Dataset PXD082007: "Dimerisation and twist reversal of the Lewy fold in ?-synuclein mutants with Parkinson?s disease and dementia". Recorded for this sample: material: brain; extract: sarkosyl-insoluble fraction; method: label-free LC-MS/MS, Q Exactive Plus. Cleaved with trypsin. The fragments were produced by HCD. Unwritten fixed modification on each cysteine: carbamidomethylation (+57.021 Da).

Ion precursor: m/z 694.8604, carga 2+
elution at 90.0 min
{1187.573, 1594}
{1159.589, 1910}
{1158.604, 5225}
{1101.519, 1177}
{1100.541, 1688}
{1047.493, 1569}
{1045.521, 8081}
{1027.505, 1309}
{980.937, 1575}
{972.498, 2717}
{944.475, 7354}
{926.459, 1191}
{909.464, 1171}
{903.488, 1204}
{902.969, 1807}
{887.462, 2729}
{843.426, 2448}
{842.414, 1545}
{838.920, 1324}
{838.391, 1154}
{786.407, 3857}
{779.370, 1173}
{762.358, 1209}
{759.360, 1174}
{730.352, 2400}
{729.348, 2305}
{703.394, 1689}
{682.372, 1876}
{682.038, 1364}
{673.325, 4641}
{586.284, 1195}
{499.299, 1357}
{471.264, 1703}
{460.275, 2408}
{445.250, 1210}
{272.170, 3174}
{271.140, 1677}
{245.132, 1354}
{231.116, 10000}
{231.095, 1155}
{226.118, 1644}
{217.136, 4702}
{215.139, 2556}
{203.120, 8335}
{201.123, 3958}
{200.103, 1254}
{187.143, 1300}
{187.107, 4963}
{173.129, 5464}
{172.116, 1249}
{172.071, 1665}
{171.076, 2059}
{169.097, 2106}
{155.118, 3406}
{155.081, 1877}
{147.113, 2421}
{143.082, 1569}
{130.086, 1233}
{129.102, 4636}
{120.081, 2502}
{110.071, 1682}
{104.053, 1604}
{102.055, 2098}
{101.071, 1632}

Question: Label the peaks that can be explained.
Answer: 187.107 y2 +PA | 471.264 y4 +RQ | 586.284 y5 +D | 673.325 y6 +S | 786.407 y7 +L | 887.462 y8 +T | 944.475 y9 +G | 1045.521 y10 +T | 1158.604 y11 +L | 231.116 b2 +VM | 445.250 b4 +LT | 169.097 y2-H2O | 926.459 y9-H2O | 1027.505 y10-H2O | 203.120 a2 | 101.071 immonium Q | 104.053 immonium M

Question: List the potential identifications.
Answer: VMLTGTLSDRQPA
Probability correct: 0.99

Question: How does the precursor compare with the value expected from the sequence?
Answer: We calculate m/z 694.8638, so the error is -4.8 ppm.

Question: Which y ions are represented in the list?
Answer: y2, y4, y5, y6, y7, y8, y9, y10 and y11.

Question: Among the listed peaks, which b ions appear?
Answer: b2 and b4.